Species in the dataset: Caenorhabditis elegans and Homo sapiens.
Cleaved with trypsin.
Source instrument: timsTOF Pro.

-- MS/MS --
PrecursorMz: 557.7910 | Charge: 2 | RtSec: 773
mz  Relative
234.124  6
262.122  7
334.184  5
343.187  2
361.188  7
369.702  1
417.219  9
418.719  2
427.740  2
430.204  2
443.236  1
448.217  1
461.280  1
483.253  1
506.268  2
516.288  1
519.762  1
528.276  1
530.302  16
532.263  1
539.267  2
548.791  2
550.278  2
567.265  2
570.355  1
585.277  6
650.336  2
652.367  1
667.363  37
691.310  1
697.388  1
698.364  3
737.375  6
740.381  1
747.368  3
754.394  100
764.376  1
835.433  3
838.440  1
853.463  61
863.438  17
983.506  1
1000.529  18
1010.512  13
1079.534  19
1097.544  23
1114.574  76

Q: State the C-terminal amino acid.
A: Arginine, written R.

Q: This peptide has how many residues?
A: Residue count: 9.

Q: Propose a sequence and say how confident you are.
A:
* NFVSHLNQR - 0.99

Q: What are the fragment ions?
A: y6 = 754.394, precursor = 1114.574, y7 = 853.463, y5 = 667.363, y8 = 1000.529, y4 = 530.302, y3 = 417.219, b2 = 262.122, b3 = 361.188, y6-NH3 = 737.375, b5 = 585.277, a2 = 234.124, y5++ = 334.184, b6 = 698.364, y7-NH3++ = 418.719, b5-H2O = 567.265, y5-NH3 = 650.336, precursor-H2O++ = 548.791, b4-H2O = 430.204, b4 = 448.217, y8-NH3 = 983.506

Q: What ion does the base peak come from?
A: The annotation at m/z 754.394 is y6, which stands for the last 6 residues (SHLNQR), charge 1+.